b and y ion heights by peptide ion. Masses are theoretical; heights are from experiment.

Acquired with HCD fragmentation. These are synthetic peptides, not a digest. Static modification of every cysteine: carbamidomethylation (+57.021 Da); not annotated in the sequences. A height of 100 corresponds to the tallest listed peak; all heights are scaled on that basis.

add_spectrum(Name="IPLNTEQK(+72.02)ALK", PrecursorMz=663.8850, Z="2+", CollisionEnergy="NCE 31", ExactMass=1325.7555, ms2={147.1128: (54, "y1"), 211.1441: (60, "b2"), 260.1969: (12, "y2"), 324.2282: (7, "b3"), 331.2340: (9, "y3"), 438.2711: (5, "b4"), 498.7717: (7, "b8^2+"), 502.2746: (14, "y8^2+"), 531.3501: (6, "y4"), 534.2902: (1, "b9^2+"), 539.3188: (1, "b5"), 558.8166: (3, "y9^2+"), 607.3430: (100, "y10^2+"), 659.4086: (2, "y5"), 788.4512: (8, "y6"), 796.4199: (3, "b7"), 889.4989: (26, "y7"), 1003.5419: (69, "y8"), 1067.5731: (14, "b9"), 1116.6259: (33, "y9"), 1213.6787: (9, "y10")})

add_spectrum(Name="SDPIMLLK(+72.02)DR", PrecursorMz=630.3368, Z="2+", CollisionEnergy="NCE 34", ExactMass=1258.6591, ms2={175.1190: (17, "y1"), 203.0663: (4, "b2"), 290.1459: (4, "y2"), 300.1190: (16, "b3"), 413.2031: (6, "b4"), 490.2620: (16, "y3"), 529.3074: (6, "y8^2+"), 544.2435: (4, "b5"), 603.3461: (32, "y4"), 657.3276: (2, "b6"), 716.4301: (41, "y5"), 847.4706: (100, "y6"), 960.5547: (23, "y7"), 1057.6074: (15, "y8")})

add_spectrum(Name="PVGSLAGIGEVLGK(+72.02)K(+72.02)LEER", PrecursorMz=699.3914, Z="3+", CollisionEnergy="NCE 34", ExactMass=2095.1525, ms2={175.1190: (33, "y1"), 197.1284: (9, "b2"), 254.1499: (8, "b3"), 304.1616: (23, "y2"), 341.1819: (9, "b4"), 433.2041: (17, "y3"), 454.2660: (5, "b5"), 473.7638: (7, "y6^2+"), 525.3031: (9, "b6"), 546.2882: (29, "y4"), 558.8166: (4, "y8^2+"), 582.3246: (20, "b7"), 695.4086: (13, "b8"), 746.4043: (31, "y5"), 752.4301: (6, "b9"), 881.4727: (26, "b10"), 946.5204: (19, "y6"), 980.5411: (15, "b11"), 1003.5419: (100, "y7"), 1116.6259: (42, "y8"), 1215.6943: (5, "y9")})

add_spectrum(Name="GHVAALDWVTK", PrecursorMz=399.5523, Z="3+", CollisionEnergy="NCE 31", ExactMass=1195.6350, ms2={147.1128: (100, "y1"), 195.0876: (28, "b2"), 248.1605: (39, "y2"), 275.1608: (15, "b6^2+"), 294.1561: (45, "b3"), 347.2289: (12, "y3"), 365.1932: (26, "b4"), 436.2303: (59, "b5"), 533.3082: (31, "y4"), 549.3143: (49, "b6"), 570.3140: (3, "y10^2+"), 648.3351: (50, "y5"), 664.3413: (11, "b7")})

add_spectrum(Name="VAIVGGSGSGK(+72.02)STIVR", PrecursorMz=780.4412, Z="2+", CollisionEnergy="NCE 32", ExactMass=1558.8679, ms2={171.1128: (50, "b2"), 175.1190: (20, "y1"), 274.1874: (8, "y2"), 284.1969: (62, "b3"), 383.2653: (3, "b4"), 387.2714: (2, "y3"), 440.2867: (2, "b5"), 488.3191: (7, "y4"), 488.7747: (1, "y9^2+"), 497.3082: (1, "b6"), 560.8015: (4, "y11^2+"), 575.3511: (12, "y5"), 584.3402: (1, "b7"), 587.3091: (3, "b13^2+"), 589.3122: (9, "y12^2+"), 638.8464: (4, "y13^2+"), 693.3854: (1, "b15^2+"), 695.3884: (4, "y14^2+"), 775.4672: (2, "y6"), 785.4152: (1, "b10"), 832.4887: (9, "y7"), 919.5207: (7, "y8"), 976.5422: (24, "y9"), 985.5313: (1, "b11"), 1063.5742: (14, "y10"), 1120.5957: (24, "y11"), 1177.6172: (100, "y12"), 1276.6855: (38, "y13"), 1385.7634: (1, "b15"), 1389.7697: (2, "y14"), 1460.8068: (1, "y15")})

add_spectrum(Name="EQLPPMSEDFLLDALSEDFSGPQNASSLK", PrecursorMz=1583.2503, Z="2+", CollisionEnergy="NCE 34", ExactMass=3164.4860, ms2={147.1128: (32, "y1"), 258.1085: (78, "b2"), 347.2289: (29, "y3"), 434.2609: (71, "y4"), 505.2980: (25, "y5"), 619.3409: (53, "y6"), 844.4523: (92, "y8"), 901.4738: (100, "y9"), 988.5058: (75, "y10"), 1135.5742: (65, "y11"), 1250.6012: (54, "y12"), 1379.6438: (19, "y13"), 1466.6758: (41, "y14"), 1579.7599: (21, "y15"), 1650.7970: (36, "y16")})

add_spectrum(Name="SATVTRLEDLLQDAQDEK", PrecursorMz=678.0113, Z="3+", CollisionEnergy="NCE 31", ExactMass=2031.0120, ms2={147.1128: (100, "y1"), 159.0764: (45, "b2"), 260.1241: (22, "b3"), 276.1554: (20, "y2"), 308.6743: (3, "b6^2+"), 353.1561: (14, "y6^2+"), 391.1823: (17, "y3"), 417.1854: (16, "y7^2+"), 473.7274: (9, "y8^2+"), 487.2511: (1, "b9^2+"), 519.2409: (11, "y4"), 590.2780: (36, "y5"), 616.3413: (8, "b6"), 705.3050: (53, "y6"), 786.8969: (15, "y13^2+"), 821.4258: (1, "b15^2+"), 833.3635: (53, "y7"), 837.4207: (25, "y14^2+"), 858.4680: (16, "b8"), 878.9392: (1, "b16^2+"), 886.9549: (18, "y15^2+"), 937.4787: (40, "y16^2+"), 946.4476: (19, "y8"), 973.4949: (54, "b9"), 1059.5317: (1, "y9"), 1086.5790: (13, "b10"), 1199.6631: (10, "b11"), 1327.7216: (3, "b12")})

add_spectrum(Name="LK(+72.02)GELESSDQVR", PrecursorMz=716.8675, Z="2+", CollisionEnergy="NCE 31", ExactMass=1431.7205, ms2={175.1190: (13, "y1"), 274.1874: (2, "y2"), 314.2074: (52, "b2"), 371.2289: (15, "b3"), 402.2459: (12, "y3"), 415.2187: (1, "b7^2+"), 500.2715: (16, "b4"), 517.2729: (3, "y4"), 604.3049: (8, "y5"), 613.3555: (2, "b5"), 660.3255: (7, "y11^2+"), 691.3369: (36, "y6"), 742.3981: (2, "b6"), 820.3795: (27, "y7"), 829.4302: (1, "b7"), 916.4622: (1, "b8"), 933.4636: (33, "y8"), 1031.4891: (1, "b9"), 1062.5062: (11, "y9"), 1119.5277: (100, "y10"), 1159.5477: (1, "b10"), 1258.6161: (1, "b11"), 1319.6438: (5, "y11")})

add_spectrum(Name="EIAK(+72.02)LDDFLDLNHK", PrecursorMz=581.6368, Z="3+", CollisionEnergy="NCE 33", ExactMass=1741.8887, ms2={147.1128: (13, "y1"), 243.1339: (16, "b2"), 256.1530: (4, "y4^2+"), 284.1717: (31, "y2"), 313.6665: (6, "y5^2+"), 314.1711: (3, "b3"), 314.1892: (3, "b5^2+"), 370.2085: (9, "y6^2+"), 398.2146: (27, "y3"), 443.7427: (12, "y7^2+"), 501.2562: (9, "y8^2+"), 511.2987: (36, "y4"), 514.2871: (4, "b4"), 558.7697: (13, "y9^2+"), 615.3117: (29, "y10^2+"), 626.3256: (100, "y5"), 715.3698: (13, "y11^2+"), 739.4097: (49, "y6"), 750.8883: (6, "y12^2+"), 857.4251: (3, "b7"), 886.4781: (23, "y7"), 1001.5051: (30, "y8"), 1116.5320: (49, "y9"), 1229.6161: (39, "y10")})

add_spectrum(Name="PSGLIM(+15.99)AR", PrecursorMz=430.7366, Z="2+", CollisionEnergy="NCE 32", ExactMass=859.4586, ms2={175.1190: (33, "y1"), 185.0921: (45, "b2"), 242.1135: (16, "b3"), 246.1561: (3, "y2"), 253.6414: (3, "y4^2+"), 310.1834: (3, "y5^2+"), 338.6942: (1, "y6^2+"), 355.1976: (9, "b4"), 382.2102: (2, "y7^2+"), 393.1915: (14, "y3"), 506.2755: (25, "y4"), 615.3171: (1, "b6"), 619.3596: (7, "y5"), 676.3810: (46, "y6"), 763.4131: (100, "y7")})

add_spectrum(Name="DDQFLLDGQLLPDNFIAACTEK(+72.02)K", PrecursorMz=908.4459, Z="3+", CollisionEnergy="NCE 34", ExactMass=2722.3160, ms2={147.1128: (32, "y1"), 231.0612: (32, "b2"), 347.2289: (65, "y2"), 359.1198: (100, "b3"), 404.6971: (7, "y6^2+"), 476.2715: (12, "y3"), 506.1881: (73, "b4"), 577.3192: (35, "y4"), 619.2722: (44, "b5"), 732.3563: (26, "b6"), 789.8953: (34, "y13^2+"), 847.3832: (10, "b7"), 1032.4633: (24, "b9"), 1145.5474: (23, "b10"), 1258.6313: (12, "b11")})

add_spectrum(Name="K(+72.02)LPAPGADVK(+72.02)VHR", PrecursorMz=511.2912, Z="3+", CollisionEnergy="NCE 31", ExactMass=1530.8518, ms2={175.1190: (20, "y1"), 206.1268: (1, "y3^2+"), 290.1787: (1, "b5^2+"), 306.1848: (1, "y4^2+"), 312.1779: (9, "y2"), 314.2074: (11, "b2"), 354.2080: (1, "b7^2+"), 355.7190: (2, "y5^2+"), 411.2463: (9, "y3"), 411.7214: (1, "b8^2+"), 413.2325: (3, "y6^2+"), 448.7511: (1, "y7^2+"), 477.2618: (7, "y8^2+"), 482.2973: (2, "b4"), 525.7881: (100, "y9^2+"), 561.3067: (10, "y10^2+"), 561.3137: (10, "b10^2+"), 579.3501: (1, "b5"), 609.8331: (10, "y11^2+"), 611.3624: (7, "y4"), 636.3715: (1, "b6"), 666.3751: (4, "y12^2+"), 710.4308: (4, "y5"), 825.4577: (3, "y6"), 896.4948: (3, "y7"), 953.5163: (3, "y8"), 1050.5691: (14, "y9"), 1121.6062: (1, "y10"), 1121.6201: (1, "b10")})